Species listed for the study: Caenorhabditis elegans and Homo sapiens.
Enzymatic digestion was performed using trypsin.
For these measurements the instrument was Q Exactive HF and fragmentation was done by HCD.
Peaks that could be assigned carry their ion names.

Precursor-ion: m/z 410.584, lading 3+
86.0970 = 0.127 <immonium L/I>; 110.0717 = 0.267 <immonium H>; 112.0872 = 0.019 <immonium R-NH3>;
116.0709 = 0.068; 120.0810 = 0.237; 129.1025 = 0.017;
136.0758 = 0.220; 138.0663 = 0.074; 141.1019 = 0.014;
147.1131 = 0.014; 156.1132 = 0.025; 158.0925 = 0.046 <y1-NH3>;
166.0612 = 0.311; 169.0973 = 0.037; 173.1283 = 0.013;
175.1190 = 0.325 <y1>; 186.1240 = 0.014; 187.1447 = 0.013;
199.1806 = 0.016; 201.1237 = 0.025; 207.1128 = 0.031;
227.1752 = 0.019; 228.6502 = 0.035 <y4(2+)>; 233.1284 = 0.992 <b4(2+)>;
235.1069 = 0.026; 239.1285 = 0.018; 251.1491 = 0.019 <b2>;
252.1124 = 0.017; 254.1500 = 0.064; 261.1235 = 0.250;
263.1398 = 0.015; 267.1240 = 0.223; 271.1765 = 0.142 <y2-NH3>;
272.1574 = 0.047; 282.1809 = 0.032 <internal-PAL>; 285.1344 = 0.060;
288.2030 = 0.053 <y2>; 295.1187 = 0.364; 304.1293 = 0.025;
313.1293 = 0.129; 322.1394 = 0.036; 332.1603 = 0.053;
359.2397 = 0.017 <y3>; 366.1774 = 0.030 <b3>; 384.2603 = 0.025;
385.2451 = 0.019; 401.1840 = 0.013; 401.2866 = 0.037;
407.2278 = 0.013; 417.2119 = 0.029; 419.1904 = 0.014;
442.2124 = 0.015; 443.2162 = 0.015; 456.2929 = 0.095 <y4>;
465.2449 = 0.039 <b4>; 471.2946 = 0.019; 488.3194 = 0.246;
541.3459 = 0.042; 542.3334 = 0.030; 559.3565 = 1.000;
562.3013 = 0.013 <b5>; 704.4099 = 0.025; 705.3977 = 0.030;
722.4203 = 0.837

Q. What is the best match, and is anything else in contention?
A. LHDVPIVPALR (confidence 99%)

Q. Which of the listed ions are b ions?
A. b2, b3, b4 and b5.

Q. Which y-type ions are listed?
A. y1, y2, y3 and y4.

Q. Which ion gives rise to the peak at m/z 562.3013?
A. m/z 562.3013: b5, the first 5 residues (LHDVP), charge 1+.

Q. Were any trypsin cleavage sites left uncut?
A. None.